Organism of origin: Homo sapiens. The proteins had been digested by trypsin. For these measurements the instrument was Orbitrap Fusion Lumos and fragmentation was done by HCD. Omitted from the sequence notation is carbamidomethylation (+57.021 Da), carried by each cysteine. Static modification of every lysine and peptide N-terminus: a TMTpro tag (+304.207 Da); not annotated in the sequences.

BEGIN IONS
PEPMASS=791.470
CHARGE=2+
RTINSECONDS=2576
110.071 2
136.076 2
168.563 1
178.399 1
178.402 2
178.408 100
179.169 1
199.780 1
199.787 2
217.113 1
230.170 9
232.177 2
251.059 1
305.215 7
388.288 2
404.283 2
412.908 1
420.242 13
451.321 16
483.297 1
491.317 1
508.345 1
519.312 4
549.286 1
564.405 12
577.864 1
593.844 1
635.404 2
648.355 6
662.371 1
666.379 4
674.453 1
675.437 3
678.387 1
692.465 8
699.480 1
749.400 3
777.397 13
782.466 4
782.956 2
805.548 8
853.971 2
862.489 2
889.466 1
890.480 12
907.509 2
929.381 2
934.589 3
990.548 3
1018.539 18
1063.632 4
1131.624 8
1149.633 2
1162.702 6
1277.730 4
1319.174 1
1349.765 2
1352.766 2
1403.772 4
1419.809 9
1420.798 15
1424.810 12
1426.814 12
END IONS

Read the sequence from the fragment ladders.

Precursor at m/z 791.470 and 2+, hence neutral mass 1580.925 Da.

Here is the y series, read from the C-terminus and starting from water plus a proton (19.018):
y1 451.321: +432.303 = K(+304.21)
y2 564.405: +113.084 = L/I
y3 692.465: +128.060 = Q
y4 805.548: +113.083 = L/I
y5 934.589: +129.041 = E
y6 1063.632: +129.043 = E
y7 1162.702: +99.070 = V
The last y ion falls 419.23 short of MH+, which corresponds to D with the terminal +304.21

b ladder (N-terminus first), start = proton (1.007):
b1 420.242: +419.235 = D with the terminal +304.21
b2 519.312: +99.070 = V
b3 648.355: +129.043 = E
b4 777.397: +129.042 = E
b5 890.480: +113.083 = L/I
b6 1018.539: +128.059 = Q
b7 1131.624: +113.085 = L/I
Taking water and the last b ion from MH+ leaves 432.30 = K(+304.21)

The match is the peptide DVEELQLK. Its calculated mass is 1580.927 Da. The mass differences alone cannot distinguish L from I.

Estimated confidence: 0.99
Marked peaks:
1018.539,b6
451.321,y1
777.397,b4
420.242,b1
890.480,b5
564.405,y2
1131.624,b7
805.548,y4
692.465,y3
305.215,intact tag
648.355,b3
1162.702,y7
519.312,b2
782.466,precursor-18^2
1063.632,y6
934.589,y5
675.437,y3-17
990.548,a6
749.400,a4
782.956,precursor-17^2
862.489,a5
674.453,y3-18
491.317,a2